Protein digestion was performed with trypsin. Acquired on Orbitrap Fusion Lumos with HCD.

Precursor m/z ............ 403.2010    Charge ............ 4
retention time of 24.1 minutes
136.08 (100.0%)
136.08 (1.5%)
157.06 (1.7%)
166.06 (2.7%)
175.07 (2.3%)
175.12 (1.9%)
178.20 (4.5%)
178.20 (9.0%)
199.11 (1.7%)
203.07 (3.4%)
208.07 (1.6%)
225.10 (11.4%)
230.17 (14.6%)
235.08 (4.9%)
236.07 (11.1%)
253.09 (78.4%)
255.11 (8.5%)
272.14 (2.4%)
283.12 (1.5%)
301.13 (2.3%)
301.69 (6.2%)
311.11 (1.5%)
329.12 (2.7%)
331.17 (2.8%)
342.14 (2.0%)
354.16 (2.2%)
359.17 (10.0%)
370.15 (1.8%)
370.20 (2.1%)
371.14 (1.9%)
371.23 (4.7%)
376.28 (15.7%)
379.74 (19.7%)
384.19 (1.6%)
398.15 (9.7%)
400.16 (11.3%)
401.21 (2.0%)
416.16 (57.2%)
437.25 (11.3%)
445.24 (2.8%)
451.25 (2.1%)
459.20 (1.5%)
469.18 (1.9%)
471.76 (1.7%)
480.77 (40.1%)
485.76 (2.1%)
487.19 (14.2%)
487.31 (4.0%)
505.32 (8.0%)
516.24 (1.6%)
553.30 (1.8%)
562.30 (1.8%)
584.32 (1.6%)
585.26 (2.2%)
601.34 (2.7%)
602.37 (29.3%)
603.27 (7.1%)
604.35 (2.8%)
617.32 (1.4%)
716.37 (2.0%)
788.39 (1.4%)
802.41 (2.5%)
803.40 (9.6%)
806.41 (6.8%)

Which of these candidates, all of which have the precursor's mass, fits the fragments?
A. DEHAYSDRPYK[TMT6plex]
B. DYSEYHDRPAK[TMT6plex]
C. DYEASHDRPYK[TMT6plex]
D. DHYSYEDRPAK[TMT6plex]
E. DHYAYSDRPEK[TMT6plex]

E: DHYAYSDRPEK[TMT6plex].

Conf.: 99%
Identified fragments: 136.08 = immonium Y, 175.07 = int(SD-CO), 203.07 = int(SD), 225.10 = a2, 230.17 = cleaved tag, 235.08 = b2-H2O, 253.09 = b2, 272.14 = int(DR), 301.13 = int(HY), 301.69 = y3++, 359.17 = int(SDR), 371.23 = y4-NH3++, 376.28 = y1, 379.74 = y4++, 398.15 = b3-H2O, 416.16 = b3, 437.25 = y5++, 459.20 = a4, 469.18 = b4-H2O, 471.76 = y6-H2O++, 480.77 = y6++, 487.19 = b4, 487.31 = y2-H2O, 505.32 = y2, 553.30 = y7-H2O++, 562.30 = y7++, 602.37 = y3